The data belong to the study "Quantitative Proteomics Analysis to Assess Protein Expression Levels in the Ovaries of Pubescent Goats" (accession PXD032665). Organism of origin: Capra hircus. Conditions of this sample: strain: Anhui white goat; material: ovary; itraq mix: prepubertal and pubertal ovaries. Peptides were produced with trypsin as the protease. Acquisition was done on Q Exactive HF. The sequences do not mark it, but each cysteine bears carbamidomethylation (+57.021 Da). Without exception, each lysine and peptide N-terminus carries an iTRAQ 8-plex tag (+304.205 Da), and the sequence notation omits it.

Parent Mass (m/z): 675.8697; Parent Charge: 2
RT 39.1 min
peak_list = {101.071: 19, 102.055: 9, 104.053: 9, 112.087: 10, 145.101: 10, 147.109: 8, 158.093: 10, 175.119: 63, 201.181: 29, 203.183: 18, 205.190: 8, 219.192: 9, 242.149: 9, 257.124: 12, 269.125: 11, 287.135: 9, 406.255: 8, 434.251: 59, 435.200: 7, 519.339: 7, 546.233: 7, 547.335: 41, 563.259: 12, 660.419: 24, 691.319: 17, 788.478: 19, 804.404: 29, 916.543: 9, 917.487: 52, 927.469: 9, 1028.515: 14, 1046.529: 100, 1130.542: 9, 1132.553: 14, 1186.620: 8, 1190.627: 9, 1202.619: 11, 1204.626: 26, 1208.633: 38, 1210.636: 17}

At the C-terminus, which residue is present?
It is arginine (R).

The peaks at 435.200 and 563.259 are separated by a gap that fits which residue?
That is a gap of 128.059, so it matches glutamine (Q) (residue mass 128.059).

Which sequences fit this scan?
ELLQQMER (confidence 99%)

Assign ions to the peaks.
y1 175.12
y3 435.20
y4 563.26
y5 691.32
y6 804.40
y7 917.49
b1 434.25
b2 547.34
b3 660.42
b4 788.48
b5 916.54
y1-NH3 158.09
y2-NH3 287.14
y4-NH3 546.23
a1 406.26
a2 519.34
internal LQ 242.15
internal QQ 257.12
immonium Q 101.07
immonium E 102.06
immonium M 104.05
immonium R-NH3 112.09

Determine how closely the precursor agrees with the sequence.
The m/z calculates to 675.8713, so the error is -2.3 ppm.

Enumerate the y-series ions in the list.
y1, y3, y4, y5, y6 and y7.

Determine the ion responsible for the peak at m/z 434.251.
Ion b1 is the peak at m/z 434.251: the first residue (E), charge 1+.